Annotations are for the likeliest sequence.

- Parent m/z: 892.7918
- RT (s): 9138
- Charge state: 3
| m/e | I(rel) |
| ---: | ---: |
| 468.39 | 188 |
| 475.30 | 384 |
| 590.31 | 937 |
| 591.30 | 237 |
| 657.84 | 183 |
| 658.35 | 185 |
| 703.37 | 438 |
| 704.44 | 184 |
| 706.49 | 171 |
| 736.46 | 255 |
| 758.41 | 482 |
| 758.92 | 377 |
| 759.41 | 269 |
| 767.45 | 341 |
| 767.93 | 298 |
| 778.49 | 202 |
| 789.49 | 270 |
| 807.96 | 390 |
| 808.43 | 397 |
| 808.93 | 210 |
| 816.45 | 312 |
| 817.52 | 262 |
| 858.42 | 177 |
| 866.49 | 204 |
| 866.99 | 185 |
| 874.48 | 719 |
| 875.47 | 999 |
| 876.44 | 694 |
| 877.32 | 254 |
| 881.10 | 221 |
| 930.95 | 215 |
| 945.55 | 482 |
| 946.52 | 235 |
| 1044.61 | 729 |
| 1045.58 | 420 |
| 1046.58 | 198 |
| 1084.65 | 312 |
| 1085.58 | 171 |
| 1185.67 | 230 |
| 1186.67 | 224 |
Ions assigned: 475.30 -> y3 +HYR | 590.31 -> y4 +N[+0.9840] | 703.37 -> y5 +I | 816.45 -> y6 +L | 945.55 -> y7 +E | 1044.61 -> y8 +V | 468.39 -> b1 +[+304.2054]-Y | 874.48 -> b5 | 1084.65 -> b7 +PL | 1185.67 -> b8 +T | 767.45 -> b11^2 +FNS | 866.49 -> b13^2 +VV | 930.95 -> b14^2 +E | 758.41 -> b11-H2O^2 | 807.96 -> b12-H2O^2 | 591.30 -> y4 iso1 | 704.44 -> y5 iso1 | 946.52 -> y7 iso1 | 1045.58 -> y8 iso1 | 1085.58 -> b7 iso1
Leading candidate: [+304.2054]-YGFSDPLTFNSVVELIN[+0.9840]HYR, probability 98%
Elemental formula: C117[13C]7H182N29[15N]O36
Monoisotopic mass: 2675.3538 Da
Cleavages seen: 11 of 19
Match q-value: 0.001
Protein match: Phosphatidylinositol 3-kinase regulatory subunit alpha (Pik3r1, P26450)
Precursor neutral mass: 2675.354 Da
Residues whose order the peaks leave open: G2-D5, P6-L7, F9-S11, H18-R20

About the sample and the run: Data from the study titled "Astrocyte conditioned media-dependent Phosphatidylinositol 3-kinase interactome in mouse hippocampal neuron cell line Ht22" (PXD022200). The origin of the sample is Mus musculus. Experimental condition: strain: Ht22; material: cells; extract: PI3K p85 immunoprecipitate; mixed channels: astrocyte conditioned media x3, cell-free media x3, blocking-peptide negative control. Proteolysis: trypsin. Mass spectrometer: Orbitrap Fusion. Fragmentation method: CID. The fragment scans are low resolution (about ±0.5 m/z).